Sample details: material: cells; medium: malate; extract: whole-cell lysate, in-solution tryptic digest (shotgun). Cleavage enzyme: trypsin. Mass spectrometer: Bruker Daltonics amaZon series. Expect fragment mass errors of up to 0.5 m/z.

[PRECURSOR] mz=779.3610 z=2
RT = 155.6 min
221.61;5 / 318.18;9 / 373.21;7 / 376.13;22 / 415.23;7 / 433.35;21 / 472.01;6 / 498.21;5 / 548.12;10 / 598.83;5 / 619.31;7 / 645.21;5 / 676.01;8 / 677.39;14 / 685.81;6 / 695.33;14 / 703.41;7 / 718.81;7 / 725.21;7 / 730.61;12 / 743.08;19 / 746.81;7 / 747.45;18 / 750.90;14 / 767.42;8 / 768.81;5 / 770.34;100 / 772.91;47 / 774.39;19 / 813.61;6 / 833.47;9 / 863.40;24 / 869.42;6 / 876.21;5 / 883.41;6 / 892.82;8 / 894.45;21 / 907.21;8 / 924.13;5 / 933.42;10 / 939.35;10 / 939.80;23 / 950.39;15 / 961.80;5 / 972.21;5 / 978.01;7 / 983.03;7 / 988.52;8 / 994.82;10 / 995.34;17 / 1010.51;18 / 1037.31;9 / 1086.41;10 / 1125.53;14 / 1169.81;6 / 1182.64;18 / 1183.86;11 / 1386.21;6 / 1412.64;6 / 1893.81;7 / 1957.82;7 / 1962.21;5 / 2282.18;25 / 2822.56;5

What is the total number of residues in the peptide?
13 residues long.

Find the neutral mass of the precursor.
(m/z − 1.00728) × 2 = 1556.707 Da.

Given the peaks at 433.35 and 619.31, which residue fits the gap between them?
The residue mass of tryptophan (W) is 186.08, which matches the gap of 185.96.

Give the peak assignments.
{"y3": 376.13, "y4": 433.35, "y5": 619.31, "y7": 863.40, "y8": 1010.51, "y12++": 750.90, "b3": 318.18, "b5": 548.12, "b6": 695.33, "b8": 939.35, "b9": 1125.53, "b10": 1182.64, "y4-H2O": 415.23, "b6-H2O or y11++": 677.39, "p-H2O++": 770.34}

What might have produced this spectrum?
- GFLVMFDEWGTQK	99%

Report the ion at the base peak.
At m/z 770.34: p-H2O++, corresponding to the whole peptide after loss of water.

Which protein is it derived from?
Small ribosomal subunit protein bS6 (rpsF, A0A975BK41), residues 35 to 47.

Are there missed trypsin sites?
There are none.

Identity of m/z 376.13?
mz=376.13; ion=y3; description=the last 3 residues (TQK), charge 1+